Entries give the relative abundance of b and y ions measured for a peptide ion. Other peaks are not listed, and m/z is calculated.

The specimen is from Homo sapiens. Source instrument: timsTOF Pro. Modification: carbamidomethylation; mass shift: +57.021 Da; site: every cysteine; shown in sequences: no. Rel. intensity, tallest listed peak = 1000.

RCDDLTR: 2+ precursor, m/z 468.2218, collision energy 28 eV
276.17 | 478 <y2>
389.25 | 522 <y3>
432.17 | 117 <b3>
504.28 | 342 <y4>
547.19 | 1000 <b4>
619.30 | 721 <y5>
660.28 | 324 <b5>
761.32 | 297 <b6>
779.34 | 207 <y6>

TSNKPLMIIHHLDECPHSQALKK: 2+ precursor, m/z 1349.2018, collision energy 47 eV
459.33 | 1000 <y4>
674.42 | 500 <y6>
772.40 | 192 <b7>
998.57 | 404 <b9>
1197.60 | 192 <y10>

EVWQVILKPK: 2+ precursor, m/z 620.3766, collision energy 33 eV
229.12 | 123 <b2>
244.17 | 667 <y2>
372.26 | 420 <y3>
415.20 | 395 <b3>
485.34 | 815 <y4>
543.26 | 259 <b4>
598.43 | 864 <y5>
642.32 | 568 <b5>
697.50 | 1000 <y6>
755.41 | 296 <b6>
825.56 | 568 <y7>
1011.63 | 309 <y8>